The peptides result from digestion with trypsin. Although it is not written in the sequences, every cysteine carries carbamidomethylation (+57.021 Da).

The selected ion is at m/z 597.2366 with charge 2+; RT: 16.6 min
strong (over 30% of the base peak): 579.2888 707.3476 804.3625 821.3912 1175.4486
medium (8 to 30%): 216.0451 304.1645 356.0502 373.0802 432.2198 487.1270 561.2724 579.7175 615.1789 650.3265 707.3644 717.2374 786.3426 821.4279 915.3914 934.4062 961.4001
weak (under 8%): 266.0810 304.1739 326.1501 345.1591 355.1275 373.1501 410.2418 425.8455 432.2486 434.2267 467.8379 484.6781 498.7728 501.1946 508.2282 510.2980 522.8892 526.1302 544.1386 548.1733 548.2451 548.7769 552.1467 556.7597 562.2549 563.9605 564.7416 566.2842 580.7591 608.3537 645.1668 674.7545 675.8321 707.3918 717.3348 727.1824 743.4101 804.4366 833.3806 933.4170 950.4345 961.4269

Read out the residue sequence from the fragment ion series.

Precursor m/z = 597.2366, charge = 2+, neutral mass = 1192.459 Da.

y-ion series, C-terminus onward, starting at 19.018 (water plus a proton):
y2 304.1645: +285.1467 = a gap that could be E + R, or V + W
y3 432.2198: +128.0553 = Q
y4 579.2888: +147.0690 = F
y5 650.3265: +71.0377 = A
y6 707.3476: +57.0211 = G
y7 821.3912: +114.0436 = N
y8 950.4345: +129.0433 = E
Step from the last y ion to MH+: 243.03 = Y(+79.97)

Reading from the N-terminal end, the b series starts at a proton (1.007):
b ion 373.0802: +372.0729 = an open gap
b ion 487.1270: +114.0468 = N
b ion 615.1789: +128.0519 = a gap that could be Q, or A + G

Reading, N- to C-terminus: Y(ph)ENGAFQ[gap 285.1467] (unresolved stretches are given as masses).

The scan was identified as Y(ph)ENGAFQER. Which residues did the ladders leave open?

285.1467: ER, 285.144 by calculation
Peptide mass: 1192.455 Da (calculated).

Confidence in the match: 99%
Marked peaks:
| m/z | ion |
|---|---|
| 216.05 | a1 |
| 304.16 | y2 |
| 373.08 | b2 |
| 432.22 | y3 |
| 487.13 | b3 |
| 526.13 | b4-H2O |
| 548.25 | p-H3PO4²⁺ |
| 579.29 | y4 |
| 615.18 | b5 |
| 650.33 | y5 |
| 707.35 | y6 |
| 804.36 | y7-NH3 |
| 821.39 | y7 |
| 950.43 | y8 |